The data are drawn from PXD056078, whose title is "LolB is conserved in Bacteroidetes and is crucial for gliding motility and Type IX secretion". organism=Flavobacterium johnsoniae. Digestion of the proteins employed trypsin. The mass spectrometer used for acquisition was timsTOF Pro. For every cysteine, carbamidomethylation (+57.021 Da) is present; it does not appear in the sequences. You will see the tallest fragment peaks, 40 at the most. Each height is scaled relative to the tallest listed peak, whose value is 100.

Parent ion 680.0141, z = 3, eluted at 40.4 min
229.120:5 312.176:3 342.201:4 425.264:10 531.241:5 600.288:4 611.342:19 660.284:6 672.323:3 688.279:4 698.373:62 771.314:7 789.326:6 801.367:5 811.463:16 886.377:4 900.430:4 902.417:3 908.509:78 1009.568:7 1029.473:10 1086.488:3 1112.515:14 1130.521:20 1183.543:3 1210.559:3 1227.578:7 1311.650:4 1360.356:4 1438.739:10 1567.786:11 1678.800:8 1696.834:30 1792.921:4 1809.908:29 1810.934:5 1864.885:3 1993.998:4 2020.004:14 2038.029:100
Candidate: DLIEEKGDETPISWLHR
Probability: 99%
Could also be: none close
Mods: none
Molecular formula: C90H140N24O30
Intensity explained: 84%
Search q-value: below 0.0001
Neutral mass: 2037.020 Da
Peak assignments:
mz,ion
312.176,y2
425.264,y3
611.342,y4
698.373,y5
811.463,y6
908.509,y7
1009.568,y8
1438.739,y12
1567.786,y13
1696.834,y14
1809.908,y15
229.120,b2
342.201,b3
600.288,b5
900.430,b8
1029.473,b9
1130.521,b10
1227.578,b11
1678.800,y14-H2O
1112.515,b10-H2O
1210.559,b11-NH3
2038.029,precursor